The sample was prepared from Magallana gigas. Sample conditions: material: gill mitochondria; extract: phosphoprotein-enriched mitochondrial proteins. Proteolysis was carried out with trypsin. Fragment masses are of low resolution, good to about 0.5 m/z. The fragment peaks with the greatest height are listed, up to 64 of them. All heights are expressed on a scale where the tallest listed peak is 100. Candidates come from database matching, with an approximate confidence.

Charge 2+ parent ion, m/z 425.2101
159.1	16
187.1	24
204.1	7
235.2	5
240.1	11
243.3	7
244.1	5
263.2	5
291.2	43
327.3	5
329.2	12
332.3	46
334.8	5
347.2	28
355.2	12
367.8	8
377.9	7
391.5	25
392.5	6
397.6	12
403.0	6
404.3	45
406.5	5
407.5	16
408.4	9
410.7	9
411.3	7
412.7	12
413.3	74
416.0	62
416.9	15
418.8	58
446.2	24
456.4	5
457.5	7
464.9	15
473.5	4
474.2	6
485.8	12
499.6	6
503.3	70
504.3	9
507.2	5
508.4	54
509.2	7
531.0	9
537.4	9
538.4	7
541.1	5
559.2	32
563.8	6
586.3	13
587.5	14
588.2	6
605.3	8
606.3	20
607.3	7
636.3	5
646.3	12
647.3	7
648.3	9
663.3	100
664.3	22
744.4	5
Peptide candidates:
#1 DAC(+57.02)VISGK 0.99
Theoretical neutral mass: 848.4062 Da
Mass error: -0.7 ppm
Explained intensity: 48%
Bonds covered: 6 of 7
Observed mass: 848.406 Da
Annotated peaks: a2 (159.1), b2 (187.1), y2 (204.1), y3 (291.2), y6++ (332.3), b3 (347.2), y7++ (367.8), y4 (404.3), prec-H2O++ (416.0), b4 (446.2), y5 (503.3), y5 13C (504.3), b5 (559.2), b6 (646.3), y6 (663.3), y6 13C (664.3)